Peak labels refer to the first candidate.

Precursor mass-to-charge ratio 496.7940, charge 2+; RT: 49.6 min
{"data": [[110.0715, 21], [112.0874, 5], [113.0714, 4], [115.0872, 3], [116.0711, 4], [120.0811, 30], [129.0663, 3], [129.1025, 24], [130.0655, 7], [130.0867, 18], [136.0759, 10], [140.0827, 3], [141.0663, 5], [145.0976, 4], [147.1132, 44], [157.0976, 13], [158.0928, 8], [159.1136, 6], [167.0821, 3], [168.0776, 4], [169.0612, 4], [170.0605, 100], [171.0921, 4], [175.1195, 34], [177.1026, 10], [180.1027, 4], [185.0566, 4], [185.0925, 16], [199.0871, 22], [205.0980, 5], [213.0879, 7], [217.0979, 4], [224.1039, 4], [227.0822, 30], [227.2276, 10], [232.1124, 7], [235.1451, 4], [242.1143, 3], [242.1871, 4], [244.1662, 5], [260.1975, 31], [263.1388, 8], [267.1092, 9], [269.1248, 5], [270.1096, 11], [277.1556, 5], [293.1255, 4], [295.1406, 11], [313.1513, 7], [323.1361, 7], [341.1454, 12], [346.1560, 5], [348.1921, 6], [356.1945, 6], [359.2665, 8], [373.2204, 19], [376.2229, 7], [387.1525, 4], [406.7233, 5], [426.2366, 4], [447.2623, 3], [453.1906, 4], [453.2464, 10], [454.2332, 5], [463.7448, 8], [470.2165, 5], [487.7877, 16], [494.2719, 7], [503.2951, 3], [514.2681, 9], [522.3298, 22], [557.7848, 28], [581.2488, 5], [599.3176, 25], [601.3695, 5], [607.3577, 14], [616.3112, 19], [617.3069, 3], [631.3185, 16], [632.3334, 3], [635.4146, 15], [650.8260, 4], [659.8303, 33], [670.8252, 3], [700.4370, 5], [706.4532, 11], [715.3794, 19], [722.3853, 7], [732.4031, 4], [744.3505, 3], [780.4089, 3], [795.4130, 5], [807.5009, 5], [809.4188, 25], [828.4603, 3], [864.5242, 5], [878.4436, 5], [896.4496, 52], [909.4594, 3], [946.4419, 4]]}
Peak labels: 129.1025 y1-H2O, 130.0867 y1-NH3, 136.0759 immonium Y, 147.1132 y1, 158.0928 a2, 168.0776 b2-H2O, 169.0612 b2-NH3, 242.1871 y2-H2O, 260.1975 y2, 269.1248 b3-H2O, 270.1096 b3-NH3, 341.1454 b4-NH3, 348.1921 int(AIY), 359.2665 y3, 376.2229 int(IYV), 447.2623 int(AIYV), 453.2464 b5-H2O, 454.2332 b5-NH3, 487.7877 parent-H2O^2+, 522.3298 y4, 616.3112 b6-H2O, 635.4146 y5, 706.4532 y6, 715.3794 b7-H2O, 807.5009 y7, 828.4603 b8-H2O, 864.5242 y8
Interpretation: QGTAIYVIK
Estimated confidence: very strong, 99%
Also possible: none found
Mods: none | Elemental formula: C46H77N11O13 | Calculated mass: 991.5702 Da | Share of listed intensity explained: 30% | Bond coverage: 8 of 8 | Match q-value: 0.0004 | Source protein: Angio-associated migratory cell protein (aamp, Q6NW65) | Species: Danio rerio | Observed mass: 991.573 Da | Residues the ladder does not order: none

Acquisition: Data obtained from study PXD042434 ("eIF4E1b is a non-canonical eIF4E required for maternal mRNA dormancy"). Species of origin: Danio rerio. Digestion was done with trypsin. Precursors were fragmented using HCD.